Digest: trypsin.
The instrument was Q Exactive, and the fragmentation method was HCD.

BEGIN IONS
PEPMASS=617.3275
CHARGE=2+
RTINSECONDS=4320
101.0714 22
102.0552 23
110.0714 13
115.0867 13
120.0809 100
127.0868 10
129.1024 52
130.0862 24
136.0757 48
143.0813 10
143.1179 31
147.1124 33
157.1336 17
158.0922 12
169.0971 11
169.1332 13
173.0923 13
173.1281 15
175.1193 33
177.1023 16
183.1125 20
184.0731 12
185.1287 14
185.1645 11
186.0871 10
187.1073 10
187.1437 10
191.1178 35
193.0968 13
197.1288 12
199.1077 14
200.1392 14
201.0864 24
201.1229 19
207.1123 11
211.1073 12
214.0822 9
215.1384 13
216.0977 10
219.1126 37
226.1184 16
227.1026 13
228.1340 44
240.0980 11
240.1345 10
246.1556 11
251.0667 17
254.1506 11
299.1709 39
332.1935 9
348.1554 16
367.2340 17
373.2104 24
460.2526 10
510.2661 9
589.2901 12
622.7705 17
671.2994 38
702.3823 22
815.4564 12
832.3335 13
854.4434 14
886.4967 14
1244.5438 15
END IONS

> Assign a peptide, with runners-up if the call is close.
FAEALLEQNAK - confident

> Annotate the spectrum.
immonium Q at 101.0714; immonium E at 102.0552; immonium F at 120.0809; y1-H2O at 129.1024; y1-NH3 at 130.0862; y1 at 147.1124; a2 at 191.1178; y2-H2O at 200.1392; y2-NH3 at 201.1229; b2 at 219.1126; y3 at 332.1935; b3 at 348.1554; y4 at 460.2526; y5 at 589.2901; y6 at 702.3823; y7 at 815.4564; y8 at 886.4967

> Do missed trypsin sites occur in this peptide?
No missed cleavages.